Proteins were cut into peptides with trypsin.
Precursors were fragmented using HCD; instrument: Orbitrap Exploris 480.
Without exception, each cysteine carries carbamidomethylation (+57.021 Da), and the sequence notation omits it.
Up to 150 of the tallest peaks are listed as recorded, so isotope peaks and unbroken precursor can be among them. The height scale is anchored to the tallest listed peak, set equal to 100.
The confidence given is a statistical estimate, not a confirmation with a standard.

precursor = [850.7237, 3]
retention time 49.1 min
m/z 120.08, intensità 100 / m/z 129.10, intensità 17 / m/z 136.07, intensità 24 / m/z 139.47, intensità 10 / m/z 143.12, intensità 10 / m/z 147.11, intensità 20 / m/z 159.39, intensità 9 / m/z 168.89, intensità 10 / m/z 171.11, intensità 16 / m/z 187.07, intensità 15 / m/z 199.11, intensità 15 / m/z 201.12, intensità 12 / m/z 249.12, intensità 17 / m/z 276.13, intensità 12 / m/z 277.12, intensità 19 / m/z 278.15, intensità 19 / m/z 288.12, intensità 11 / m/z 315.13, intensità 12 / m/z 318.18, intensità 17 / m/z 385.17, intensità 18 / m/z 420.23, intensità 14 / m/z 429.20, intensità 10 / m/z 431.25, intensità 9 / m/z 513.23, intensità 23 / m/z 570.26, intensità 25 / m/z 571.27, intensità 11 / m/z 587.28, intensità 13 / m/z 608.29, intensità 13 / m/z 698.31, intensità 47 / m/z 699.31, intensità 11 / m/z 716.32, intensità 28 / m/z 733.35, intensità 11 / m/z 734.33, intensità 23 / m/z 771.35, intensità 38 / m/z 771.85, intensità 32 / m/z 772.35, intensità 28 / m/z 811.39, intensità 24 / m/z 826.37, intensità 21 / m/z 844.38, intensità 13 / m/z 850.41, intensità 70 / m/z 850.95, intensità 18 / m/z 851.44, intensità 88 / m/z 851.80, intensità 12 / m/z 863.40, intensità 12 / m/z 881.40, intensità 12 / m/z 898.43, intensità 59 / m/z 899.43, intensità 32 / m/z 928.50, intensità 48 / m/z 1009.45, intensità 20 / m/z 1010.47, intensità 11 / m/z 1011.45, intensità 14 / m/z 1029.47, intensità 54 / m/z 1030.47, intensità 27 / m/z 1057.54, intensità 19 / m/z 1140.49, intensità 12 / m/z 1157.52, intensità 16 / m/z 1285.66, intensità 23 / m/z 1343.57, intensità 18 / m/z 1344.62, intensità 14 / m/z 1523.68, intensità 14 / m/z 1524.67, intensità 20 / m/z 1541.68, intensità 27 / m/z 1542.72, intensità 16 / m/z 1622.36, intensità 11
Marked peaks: y1 147.11, y2 278.15, y4 420.23, y6 698.31, y7 811.39, y8 898.43, y9 1029.47, y10 1157.52, y12 1343.57, y14 1541.68, y14++ 771.35, b2 277.12, b7 734.33, b8 881.40, b9 1009.45, y1-H2O 129.10, y9-H2O 1011.45, y10-NH3 1140.49, y10-H2O++ 570.26, y14-H2O 1523.68, y14-NH3 1524.67, y15-H2O++ 826.37, b7-H2O 716.32, b8-H2O 863.40, a2 249.12, int(PT-CO) 171.11, int(EG) 187.07, int(PT) 199.11, int(SI) 201.12, int(FQ) 276.13, int(GET) 288.12, int(GEQ) 315.13, int(PTGEQ) 513.23, imm(F) 120.08, imm(Y) 136.07, y6 M+1 699.31, y14++ M+1 771.85, y14++ M+2 772.35, y8 M+1 899.43, y9 M+1 1030.47
Suggested sequence: FEGGETLFQPTGEQMSIYDAAMK
Confidence in the match: confident, 99%
Other possibilities: nothing close
Modified residues: none; Formula: C112H168N26O38S2; Explained intensity: 67%; Bond coverage: 13 of 22; Observed mass: 2549.149 Da; Order not fixed by the main ion series: F1-E2, G3-L7, P10-T11, G12-E13, Y18-D19